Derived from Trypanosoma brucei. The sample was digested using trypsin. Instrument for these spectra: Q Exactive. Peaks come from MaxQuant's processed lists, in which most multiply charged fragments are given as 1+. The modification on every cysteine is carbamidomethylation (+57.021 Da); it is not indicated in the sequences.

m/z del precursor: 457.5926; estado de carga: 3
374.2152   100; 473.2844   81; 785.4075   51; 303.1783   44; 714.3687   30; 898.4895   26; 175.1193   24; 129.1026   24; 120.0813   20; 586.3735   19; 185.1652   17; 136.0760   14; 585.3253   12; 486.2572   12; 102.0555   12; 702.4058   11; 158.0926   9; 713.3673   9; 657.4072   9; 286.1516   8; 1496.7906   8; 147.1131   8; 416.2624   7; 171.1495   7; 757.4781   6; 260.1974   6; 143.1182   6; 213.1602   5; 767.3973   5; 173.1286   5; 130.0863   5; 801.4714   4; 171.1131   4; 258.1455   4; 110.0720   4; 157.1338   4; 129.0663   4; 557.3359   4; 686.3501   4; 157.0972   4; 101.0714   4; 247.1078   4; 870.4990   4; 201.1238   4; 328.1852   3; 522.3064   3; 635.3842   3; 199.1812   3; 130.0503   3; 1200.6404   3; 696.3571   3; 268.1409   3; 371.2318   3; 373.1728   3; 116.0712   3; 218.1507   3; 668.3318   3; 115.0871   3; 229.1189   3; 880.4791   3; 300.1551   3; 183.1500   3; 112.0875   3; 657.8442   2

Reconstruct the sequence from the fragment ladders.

Neutral mass 1369.756 Da (precursor m/z 457.5926, 3+).

From a start of water plus a proton (19.018), the y ions read from the C-terminal end:
y1 175.1193: +156.1015 = R
y? 303.1783: +128.0590 = possibly Q, or A + G (order not shown)
y? 374.2152: +71.0369 = A
y? 473.2844: +99.0692 = V
y? 586.3735: +113.0891 = L/I
y? 657.4072: +71.0337 = A
Remaining mass between the last y ion and MH+: 713.36 = unidentified residues

b ions in order from the N-terminus, measured from a proton (1.007):
b2 258.1455: +257.1382 = possibly E + K, or R + T (order not shown)
b3 373.1728: +115.0273 = D
b4 486.2572: +113.0844 = L/I
b5 585.3253: +99.0681 = V
b6 714.3687: +129.0434 = E
b7 785.4075: +71.0388 = A
b8 898.4895: +113.0820 = L/I

Combined: {257.1382}DLVEALVA{128.0590}R. These steps give only the mass of each gap. Any L could be I.

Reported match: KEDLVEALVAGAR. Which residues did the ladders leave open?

257.1382 = KE (calculated 257.138)
128.0590 = GA (calculated 128.059)
Its calculated mass is 1369.757 Da, and the precursor gives 1369.756.

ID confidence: 99%
Interpreted peaks: y_1 at 175.1193, y_3 at 303.1783, y_4 at 374.2152, y_5 at 473.2844, y_6 at 586.3735, y_7 at 657.4072, b_2 at 258.1455, b_3 at 373.1728, b_4 at 486.2572, b_5 at 585.3253, b_6 at 714.3687, b_7 at 785.4075, b_8 at 898.4895, y_1-NH3 at 158.0926, y_3-NH3 at 286.1516, b_6-H2O at 696.3571, b_7-H2O at 767.3973, b_8-H2O at 880.4791, a_8 at 870.4990, internal AG-CO at 101.0714, internal AG at 129.0663, internal VA-CO at 143.1182, internal VA at 171.1131, internal LV-CO at 185.1652, internal DL-CO at 201.1238, internal LV at 213.1602, internal DL at 229.1189, internal VEA at 300.1551, internal DLV at 328.1852, imm(E) at 102.0555, imm(R-NH3) at 112.0875